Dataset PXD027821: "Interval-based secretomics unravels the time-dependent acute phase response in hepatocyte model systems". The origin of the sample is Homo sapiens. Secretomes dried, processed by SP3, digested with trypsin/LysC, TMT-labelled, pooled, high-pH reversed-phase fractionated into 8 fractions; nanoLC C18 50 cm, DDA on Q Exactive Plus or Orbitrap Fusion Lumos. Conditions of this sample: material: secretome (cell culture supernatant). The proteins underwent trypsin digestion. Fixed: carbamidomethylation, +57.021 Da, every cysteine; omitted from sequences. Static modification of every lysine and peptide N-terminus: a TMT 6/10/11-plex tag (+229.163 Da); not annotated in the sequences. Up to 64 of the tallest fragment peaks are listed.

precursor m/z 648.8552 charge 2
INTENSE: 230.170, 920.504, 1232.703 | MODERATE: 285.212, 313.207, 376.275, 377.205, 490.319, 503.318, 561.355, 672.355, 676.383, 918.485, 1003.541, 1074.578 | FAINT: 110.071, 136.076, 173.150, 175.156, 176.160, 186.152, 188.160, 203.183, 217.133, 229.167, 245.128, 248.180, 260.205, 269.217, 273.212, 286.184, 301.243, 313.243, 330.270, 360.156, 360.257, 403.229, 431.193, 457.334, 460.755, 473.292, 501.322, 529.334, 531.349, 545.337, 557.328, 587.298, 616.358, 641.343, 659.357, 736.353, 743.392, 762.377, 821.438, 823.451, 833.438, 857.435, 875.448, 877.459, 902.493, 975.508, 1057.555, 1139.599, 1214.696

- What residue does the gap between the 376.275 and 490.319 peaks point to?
  For a gap of 114.044, the match is asparagine (N), with residue mass 114.043.

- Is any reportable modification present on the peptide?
  Yes, record oxidation on M1.

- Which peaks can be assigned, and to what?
  - 376.275: y1
- 490.319: y2
- 561.355: y3
- 676.383: y4
- 823.451: y5
- 920.504: y6
- 460.755: y6 2+
- 377.205: b1
- 736.353: b4
- 473.292: y2-NH3
- 659.357: y4-NH3
- 902.493: y6-H2O
- 557.328: b3-CH4SO
- 672.355: b4-CH4SO
- 743.392: b5-CH4SO
- 857.435: b6-CH4SO
- 360.156: internal-PFD
- 431.193: internal-PFDA
- 230.170: cleaved tag

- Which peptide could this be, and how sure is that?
  M[Oxidation]PFDANK
Posterior probability: 99%